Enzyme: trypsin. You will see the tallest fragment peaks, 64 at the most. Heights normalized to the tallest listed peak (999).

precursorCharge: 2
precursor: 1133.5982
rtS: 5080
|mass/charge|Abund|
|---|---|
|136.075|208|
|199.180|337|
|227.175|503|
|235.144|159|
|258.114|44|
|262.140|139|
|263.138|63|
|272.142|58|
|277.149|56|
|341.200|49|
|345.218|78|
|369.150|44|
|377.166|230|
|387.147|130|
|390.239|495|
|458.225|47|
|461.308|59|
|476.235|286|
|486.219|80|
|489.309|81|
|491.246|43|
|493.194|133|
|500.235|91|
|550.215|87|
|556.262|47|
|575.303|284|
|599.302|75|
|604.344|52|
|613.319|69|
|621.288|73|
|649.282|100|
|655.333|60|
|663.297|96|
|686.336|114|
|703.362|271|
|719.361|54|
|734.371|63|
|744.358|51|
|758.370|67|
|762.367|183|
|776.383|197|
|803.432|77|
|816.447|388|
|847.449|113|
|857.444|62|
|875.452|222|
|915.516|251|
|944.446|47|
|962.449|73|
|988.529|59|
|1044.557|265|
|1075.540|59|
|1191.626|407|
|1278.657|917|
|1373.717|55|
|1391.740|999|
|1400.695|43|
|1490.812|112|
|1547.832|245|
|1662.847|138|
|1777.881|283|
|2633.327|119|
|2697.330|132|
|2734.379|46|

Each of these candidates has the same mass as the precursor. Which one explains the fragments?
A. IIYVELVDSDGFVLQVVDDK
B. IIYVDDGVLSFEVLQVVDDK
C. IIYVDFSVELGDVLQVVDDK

B, sequence IIYVDDGVLSFEVLQVVDDK.

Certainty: 99%
Ions assigned:
1391.740 → y12
1278.657 → y11
227.175 → b2
390.239 → b3
1191.626 → y10
816.447 → y7
199.180 → a2
476.235 → y4
575.303 → y5
1777.881 → y16
703.362 → y6
1044.557 → y9
915.516 → y8
1547.832 → y14
377.166 → y3
875.452 → b8
136.075 → Y immonium
776.383 → b7
235.144 → internal-YV-CO
262.140 → y2
1662.847 → y15
493.194 → internal-YVDD
686.336 → y6-NH3
1490.812 → y13
489.309 → b4
758.370 → b7-H2O
263.138 → internal-YV
857.444 → b8-H2O
461.308 → a4
988.529 → b9
719.361 → b6
458.225 → y4-H2O
491.246 → internal-IYVD